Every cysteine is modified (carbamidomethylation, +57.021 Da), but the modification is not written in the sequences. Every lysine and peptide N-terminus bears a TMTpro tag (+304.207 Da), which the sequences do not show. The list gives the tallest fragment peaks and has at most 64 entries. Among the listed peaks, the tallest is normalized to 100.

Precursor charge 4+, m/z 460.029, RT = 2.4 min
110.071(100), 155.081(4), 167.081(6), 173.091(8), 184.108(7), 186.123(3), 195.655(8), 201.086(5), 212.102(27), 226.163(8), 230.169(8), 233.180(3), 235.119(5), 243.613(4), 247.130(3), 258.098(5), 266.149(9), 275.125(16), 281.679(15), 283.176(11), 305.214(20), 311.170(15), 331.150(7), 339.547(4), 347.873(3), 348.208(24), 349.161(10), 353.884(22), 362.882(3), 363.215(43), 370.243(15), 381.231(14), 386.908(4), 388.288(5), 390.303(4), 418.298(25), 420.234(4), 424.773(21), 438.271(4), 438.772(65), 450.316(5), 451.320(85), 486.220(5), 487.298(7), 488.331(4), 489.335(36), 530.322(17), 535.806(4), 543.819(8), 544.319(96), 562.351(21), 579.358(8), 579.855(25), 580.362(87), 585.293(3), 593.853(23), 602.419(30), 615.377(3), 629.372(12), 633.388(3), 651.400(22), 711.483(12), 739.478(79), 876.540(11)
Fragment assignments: immonium H 110.071; int AE-CO 173.091; int PN-CO 184.108; int AE 201.086; int PN 212.102; y1(2+) 226.163; int HP 235.119; int HH-CO 247.130; int HH 275.125; y2-H2O(2+) 281.679; intact tag 305.214; int PNV 311.170; int HPN 349.161; b7(3+) 363.215; b4(2+) 370.243; a1 390.303; b1 418.298; b5(2+) 438.772; y1 451.320; int HHPN 486.220; b6(2+) 487.298; b2 489.335; b7-NH3(2+) 535.806; b7(2+) 544.319; y2-H2O 562.351; y2 580.362; b8(2+) 593.853; b3 602.419; b9(2+) 629.372; y3-H2O 633.388; y3 651.400; a4 711.483; b4 739.478; b5 876.540
Best match: IAIHHPNVAEK - 0.99
Modifications: only the fixed ones
Bond coverage: 10 of 10
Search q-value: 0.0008
Protein: Protease 1 (P15636)
Residues: 350-360
Species: Achromobacter lyticus
Observed mass: 1836.087 Da

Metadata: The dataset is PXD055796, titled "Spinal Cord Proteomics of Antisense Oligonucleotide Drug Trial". The sample analysed here came from Homo sapiens. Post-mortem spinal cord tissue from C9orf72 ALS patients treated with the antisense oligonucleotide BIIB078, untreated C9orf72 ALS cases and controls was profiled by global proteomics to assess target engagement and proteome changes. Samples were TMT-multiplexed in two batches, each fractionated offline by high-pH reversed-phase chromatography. Sample details: run type: fraction series; material: spinal cord tissue; extract: high-pH reversed-phase peptide fraction; fraction: 05. Digestion protease: trypsin. Precursors were fragmented using HCD; instrument: Orbitrap Astral.